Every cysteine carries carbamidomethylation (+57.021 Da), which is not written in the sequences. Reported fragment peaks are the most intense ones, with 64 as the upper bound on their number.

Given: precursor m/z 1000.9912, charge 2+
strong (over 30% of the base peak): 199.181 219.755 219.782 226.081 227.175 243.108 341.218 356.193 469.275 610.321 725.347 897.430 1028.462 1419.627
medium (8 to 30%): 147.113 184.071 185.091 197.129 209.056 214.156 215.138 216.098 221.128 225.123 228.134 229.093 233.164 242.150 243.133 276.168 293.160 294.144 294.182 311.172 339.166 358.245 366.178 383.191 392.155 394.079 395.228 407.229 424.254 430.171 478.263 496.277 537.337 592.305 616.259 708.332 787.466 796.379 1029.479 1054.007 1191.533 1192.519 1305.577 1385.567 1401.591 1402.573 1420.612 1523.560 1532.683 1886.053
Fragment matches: y1+ 147.113 | a2+ 199.181 | internal-QI-CO 214.156 | internal-NT 216.098 | b2+ 227.175 | internal-LN 228.134 | internal-NN 229.093 | internal-QI 242.150 | internal-NQ 243.108 | y2+ 294.182 | b3+ 341.218 | internal-LNQ 356.193 | internal-NNY 392.155 | y3+ 395.228 | b4+ 469.275 | y4-H2O+ 478.263 | y4+ 496.277 | y5-H2O+ 592.305 | y5+ 610.321 | y6+ 725.347 | y7+ 796.379 | y8+ 897.430 | y9+ 1028.462 | y10+ 1191.533 | y11+ 1305.577 | y12-H2O+ 1401.591 | y12+ 1419.627 | y13+ 1532.683
Peptide matches: {"LLNQINNYMTADNTTFK": "firm, 99%"}
Mods: none
Theoretical neutral mass: 1999.9673 Da
Precursor mass error: +0.3 ppm
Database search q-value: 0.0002
Measured neutral mass: 1999.968 Da

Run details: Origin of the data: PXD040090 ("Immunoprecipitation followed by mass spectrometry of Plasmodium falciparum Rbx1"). The origin of the sample is Plasmodium falciparum 3D7. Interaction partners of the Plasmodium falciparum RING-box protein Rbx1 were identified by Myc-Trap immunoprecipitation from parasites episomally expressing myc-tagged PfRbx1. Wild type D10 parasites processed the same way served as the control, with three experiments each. Conditions of this sample: genotype: episomal PfRbx1-myc expression; treatment: Myc-Trap immunoprecipitation; extract: anti-Myc immunoprecipitate eluate. Enzyme used for proteolysis: trypsin. Acquisition: HCD on Q Exactive HF.